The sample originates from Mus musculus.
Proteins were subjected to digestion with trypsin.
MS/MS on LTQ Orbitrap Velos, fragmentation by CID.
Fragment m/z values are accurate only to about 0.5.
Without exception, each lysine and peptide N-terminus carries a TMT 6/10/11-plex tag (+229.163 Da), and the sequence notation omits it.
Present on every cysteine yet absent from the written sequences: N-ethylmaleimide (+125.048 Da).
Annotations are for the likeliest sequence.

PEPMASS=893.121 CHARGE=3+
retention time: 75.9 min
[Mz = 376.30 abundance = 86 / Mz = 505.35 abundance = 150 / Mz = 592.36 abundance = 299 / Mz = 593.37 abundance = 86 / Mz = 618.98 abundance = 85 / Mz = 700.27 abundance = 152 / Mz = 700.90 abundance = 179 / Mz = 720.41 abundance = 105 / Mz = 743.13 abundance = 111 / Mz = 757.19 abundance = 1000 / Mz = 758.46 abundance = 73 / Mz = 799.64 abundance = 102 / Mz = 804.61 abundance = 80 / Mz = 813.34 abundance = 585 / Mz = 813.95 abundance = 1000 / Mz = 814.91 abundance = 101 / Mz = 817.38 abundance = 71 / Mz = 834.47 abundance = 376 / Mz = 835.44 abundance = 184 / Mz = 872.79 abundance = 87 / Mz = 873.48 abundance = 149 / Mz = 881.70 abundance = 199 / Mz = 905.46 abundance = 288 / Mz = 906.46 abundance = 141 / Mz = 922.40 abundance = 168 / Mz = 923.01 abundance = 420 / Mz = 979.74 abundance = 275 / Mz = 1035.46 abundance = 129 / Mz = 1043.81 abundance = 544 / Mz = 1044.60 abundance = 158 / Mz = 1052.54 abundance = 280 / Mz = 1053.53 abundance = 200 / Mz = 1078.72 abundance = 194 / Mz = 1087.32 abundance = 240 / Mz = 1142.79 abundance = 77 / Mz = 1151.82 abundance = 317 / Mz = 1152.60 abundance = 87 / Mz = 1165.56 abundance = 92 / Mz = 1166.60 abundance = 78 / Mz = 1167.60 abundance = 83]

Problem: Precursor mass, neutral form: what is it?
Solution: The m/z less the proton mass (1.00728), all multiplied by 3, is 2676.341 Da.

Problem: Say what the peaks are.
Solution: y1 376.30 | y2 505.35 | y3 592.36 | y4 720.41 | y5 834.47 | y6 905.46 | y7 1052.54 | y8 1165.56 | b8²⁺ 618.98 | b9²⁺ 700.27 | b10²⁺ 757.19 | b11²⁺ 813.34 | b13²⁺ 922.40 | b14²⁺ 979.74 | b15²⁺ 1043.81 | b16²⁺ 1087.32 | b17²⁺ 1151.82 | y5-NH3 817.38 | b11-H2O²⁺ 804.61 | b17-H2O²⁺ 1142.79 | y3 13C 593.37 | y6 13C 906.46 | y7 13C 1053.53 | y8 13C 1166.60

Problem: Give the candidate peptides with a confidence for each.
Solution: DPNDHTVCYLLFANQSEK (99%)

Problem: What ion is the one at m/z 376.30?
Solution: It is y1 at m/z 376.30: the last residue (K), charge 1+.

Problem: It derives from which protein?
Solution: NADH-cytochrome b5 reductase 3 (Cyb5r3, Q9DCN2), residues 197 to 214.

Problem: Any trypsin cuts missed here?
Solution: No missed cleavages.

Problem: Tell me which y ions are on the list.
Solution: y1, y2, y3, y4, y5, y6, y7 and y8.